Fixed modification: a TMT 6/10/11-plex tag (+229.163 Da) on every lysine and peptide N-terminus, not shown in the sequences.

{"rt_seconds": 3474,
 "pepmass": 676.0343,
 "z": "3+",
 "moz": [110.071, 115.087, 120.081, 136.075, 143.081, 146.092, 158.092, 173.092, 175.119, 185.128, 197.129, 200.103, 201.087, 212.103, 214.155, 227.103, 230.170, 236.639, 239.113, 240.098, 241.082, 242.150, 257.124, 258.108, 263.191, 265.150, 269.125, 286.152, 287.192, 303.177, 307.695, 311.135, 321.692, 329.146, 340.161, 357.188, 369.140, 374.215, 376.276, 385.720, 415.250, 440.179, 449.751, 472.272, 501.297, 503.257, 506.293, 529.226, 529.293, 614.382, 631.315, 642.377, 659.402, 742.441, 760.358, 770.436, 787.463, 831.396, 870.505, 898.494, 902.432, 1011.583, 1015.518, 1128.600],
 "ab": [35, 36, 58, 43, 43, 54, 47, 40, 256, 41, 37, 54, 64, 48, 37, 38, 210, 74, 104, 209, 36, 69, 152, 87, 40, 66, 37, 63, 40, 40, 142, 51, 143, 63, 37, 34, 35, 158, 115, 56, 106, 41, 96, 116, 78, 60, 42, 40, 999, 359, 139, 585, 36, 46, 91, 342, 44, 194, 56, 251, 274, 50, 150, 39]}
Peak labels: b(4) (529.29); b(5) (642.38); a(5) (614.38); b(6) (770.44); y(8) (902.43); y(1) (175.12); b(7) (898.49); tag ion (230.17); int EQ-H2O (240.10); y(7) (831.40); y(3) (374.22); int QQ (257.12); y(9) (1015.52); y(5) (631.32); b(3) (472.27); b(2) (415.25); y(6) (760.36); int EQ (258.11); a(4) (501.30); int IQ (242.15); int AE (201.09); int AEQ (329.15); y(2)-NH3 (286.15); y(4) (503.26); a(7) (870.51); int AQ (200.10); int AEQ-H2O (311.14); b(8) (1011.58); y(1)-NH3 (158.09); a(6) (742.44); int AA (143.08); int LA (185.13); b(1) (287.19); int AE-CO (173.09); y(2) (303.18); y(10) (1128.60); int IQ-CO (214.16); int AA-CO (115.09); y(3)-NH3 (357.19)
Leading candidate: GQGGIQQLLAAEQEAQR
How sure: confident
PTMs: only the fixed ones; Elemental formula: C82[13C]4H145N26[15N]O29; Theoretical neutral mass: 2025.0806 Da; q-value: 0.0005; Protein's organism: Pisum sativum; Neutral mass: 2025.081 Da; Order taken from the database: none

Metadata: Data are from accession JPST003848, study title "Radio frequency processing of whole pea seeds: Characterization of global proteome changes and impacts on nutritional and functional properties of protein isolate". This one is from Lathyrus oleraceus subsp. oleraceus. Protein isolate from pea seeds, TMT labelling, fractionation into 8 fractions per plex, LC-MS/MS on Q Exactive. Recorded for this sample: material: seed protein isolate. The enzyme used for digestion was trypsin. The instrument in this experiment was Q Exactive; ions were fragmented by HCD.